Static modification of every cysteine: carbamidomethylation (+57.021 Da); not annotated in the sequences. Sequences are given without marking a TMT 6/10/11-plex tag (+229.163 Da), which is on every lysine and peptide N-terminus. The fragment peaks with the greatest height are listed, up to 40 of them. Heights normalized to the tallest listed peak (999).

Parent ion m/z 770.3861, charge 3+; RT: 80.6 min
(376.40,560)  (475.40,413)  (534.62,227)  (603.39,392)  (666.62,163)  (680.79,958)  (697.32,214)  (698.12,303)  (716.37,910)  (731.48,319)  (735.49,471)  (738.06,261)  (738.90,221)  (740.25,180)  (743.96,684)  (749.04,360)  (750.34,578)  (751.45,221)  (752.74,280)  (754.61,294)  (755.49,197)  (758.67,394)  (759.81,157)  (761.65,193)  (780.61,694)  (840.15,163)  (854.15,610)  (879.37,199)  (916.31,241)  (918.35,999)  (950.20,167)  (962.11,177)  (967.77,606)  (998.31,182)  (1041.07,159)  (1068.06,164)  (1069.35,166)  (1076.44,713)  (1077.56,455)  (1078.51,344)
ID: RYMEEEYEAEFQVK
Probability correct: 99%
Next best: n/a
PTMs: only the fixed ones
Calculated mass: 2308.1451 Da
Bonds covered: 7 of 13
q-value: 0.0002
From protein: Activating transcription factor 7-interacting protein 1 (ATF7IP, Q6VMQ6)
Protein's organism: Homo sapiens
Measured neutral mass: 2308.136 Da
Labelled peaks:
| m/z | ion |
|---|---|
| 376.40 | y1 |
| 475.40 | y2 |
| 534.62 | b6++ |
| 603.39 | y3 |
| 680.79 | b8++ |
| 750.34 | y4 |
| 751.45 | y4 iso1 |
| 780.61 | b10++ |
| 854.15 | b11++ |
| 879.37 | y5 |
| 918.35 | b12++ |
| 967.77 | b13++ |

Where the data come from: Species sampled: Homo sapiens. Sample details: run type: fraction series; material: hiPSC-derived pancreatic endocrine cells and adult pancreatic islets (mixed in TMT pool); extract: basic pH reversed-phase peptide fraction. Protease: trypsin. Recorded with CID fragmentation (instrument: Orbitrap Fusion). Fragment masses are of low resolution, good to about 0.5 m/z.